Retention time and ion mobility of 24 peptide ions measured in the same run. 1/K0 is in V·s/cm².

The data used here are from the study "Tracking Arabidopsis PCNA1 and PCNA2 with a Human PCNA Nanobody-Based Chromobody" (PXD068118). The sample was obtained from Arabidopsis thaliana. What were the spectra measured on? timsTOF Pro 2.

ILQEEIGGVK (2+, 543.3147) RT 27.4 min; 1/K0 = 0.864
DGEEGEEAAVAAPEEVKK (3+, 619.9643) RT 18.2 min; 1/K0 = 0.931
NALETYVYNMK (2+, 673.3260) RT 45.5 min; 1/K0 = 0.984
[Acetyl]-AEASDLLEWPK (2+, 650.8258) RT 70.2 min; 1/K0 = 0.992
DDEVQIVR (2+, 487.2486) RT 21.5 min; 1/K0 = 0.819
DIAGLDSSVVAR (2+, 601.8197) RT 38.3 min; 1/K0 = 0.913
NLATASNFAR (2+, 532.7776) RT 22.1 min; 1/K0 = 0.866
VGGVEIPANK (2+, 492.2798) RT 20.8 min; 1/K0 = 0.804
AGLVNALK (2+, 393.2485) RT 27.6 min; 1/K0 = 0.760
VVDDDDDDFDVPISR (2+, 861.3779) RT 41.8 min; 1/K0 = 1.049
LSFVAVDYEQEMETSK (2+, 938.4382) RT 56.0 min; 1/K0 = 1.120
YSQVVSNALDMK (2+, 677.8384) RT 36.4 min; 1/K0 = 0.971
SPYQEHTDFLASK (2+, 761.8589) RT 24.4 min; 1/K0 = 1.039
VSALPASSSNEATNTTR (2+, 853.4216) RT 16.4 min; 1/K0 = 1.071
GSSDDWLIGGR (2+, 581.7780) RT 41.8 min; 1/K0 = 0.875
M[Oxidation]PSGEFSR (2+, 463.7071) RT 16.5 min; 1/K0 = 0.792
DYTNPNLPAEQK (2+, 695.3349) RT 19.3 min; 1/K0 = 0.949
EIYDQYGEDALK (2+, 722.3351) RT 32.0 min; 1/K0 = 0.984
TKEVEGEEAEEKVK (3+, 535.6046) RT 11.6 min; 1/K0 = 0.839
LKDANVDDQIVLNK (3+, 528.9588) RT 27.2 min; 1/K0 = 0.790
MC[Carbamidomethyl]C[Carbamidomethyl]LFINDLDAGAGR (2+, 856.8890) RT 60.0 min; 1/K0 = 1.069
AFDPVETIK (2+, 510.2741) RT 37.5 min; 1/K0 = 0.832
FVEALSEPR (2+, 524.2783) RT 27.2 min; 1/K0 = 0.875
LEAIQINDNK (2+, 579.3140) RT 25.6 min; 1/K0 = 0.886